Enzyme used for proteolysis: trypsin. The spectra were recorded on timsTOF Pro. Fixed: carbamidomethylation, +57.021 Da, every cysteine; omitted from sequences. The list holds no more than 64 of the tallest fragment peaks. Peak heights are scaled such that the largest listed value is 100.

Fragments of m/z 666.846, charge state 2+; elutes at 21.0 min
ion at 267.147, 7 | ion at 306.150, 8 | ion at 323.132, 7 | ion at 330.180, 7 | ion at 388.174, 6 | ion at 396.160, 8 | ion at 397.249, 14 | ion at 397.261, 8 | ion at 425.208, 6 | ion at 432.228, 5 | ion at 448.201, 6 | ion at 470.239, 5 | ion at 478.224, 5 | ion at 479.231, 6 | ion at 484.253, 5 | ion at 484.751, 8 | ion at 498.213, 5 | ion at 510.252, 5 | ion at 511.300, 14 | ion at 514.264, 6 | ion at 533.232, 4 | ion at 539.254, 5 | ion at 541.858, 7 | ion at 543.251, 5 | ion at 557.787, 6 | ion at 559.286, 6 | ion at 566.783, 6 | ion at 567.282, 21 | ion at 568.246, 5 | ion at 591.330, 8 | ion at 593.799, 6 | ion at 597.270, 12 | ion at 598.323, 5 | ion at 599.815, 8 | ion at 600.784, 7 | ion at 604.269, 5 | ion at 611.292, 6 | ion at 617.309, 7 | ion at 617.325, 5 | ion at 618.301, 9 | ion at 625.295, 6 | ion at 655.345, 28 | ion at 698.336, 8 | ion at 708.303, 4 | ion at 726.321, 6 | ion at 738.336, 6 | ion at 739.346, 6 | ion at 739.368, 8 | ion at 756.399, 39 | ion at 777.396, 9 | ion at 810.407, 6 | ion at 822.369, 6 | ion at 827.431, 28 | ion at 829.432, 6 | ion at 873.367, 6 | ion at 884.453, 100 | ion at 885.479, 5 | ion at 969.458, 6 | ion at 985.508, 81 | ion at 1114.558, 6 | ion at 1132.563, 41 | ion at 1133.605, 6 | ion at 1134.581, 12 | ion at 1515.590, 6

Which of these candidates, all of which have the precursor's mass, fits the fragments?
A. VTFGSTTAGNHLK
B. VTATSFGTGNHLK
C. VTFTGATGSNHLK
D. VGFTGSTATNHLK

Best fit: C
b and y ions that find a matching peak: 7 for A, 6 for B, 12 for C and 4 for D.

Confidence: near certain
Marked peaks: b(3)-H2O (330.180) | GSNH internal (396.160) | y(3) (397.261) | y(10)-H2O^2 (484.253) | y(10)-NH3^2 (484.751) | y(4) (511.300) | y(11)-H2O^2 (557.787) | b(6)-H2O (559.286) | y(11)^2 (566.783) | b(12)^2 (593.799) | y(5) (598.323) | y(12)^2 (617.309) | y(6) (655.345) | y(7)-NH3 (739.368) | y(7) (756.399) | y(8)-NH3 (810.407) | y(8) (827.431) | y(9) (884.453) | y(10) (985.508) | y(11)-H2O (1114.558) | y(11) (1132.563)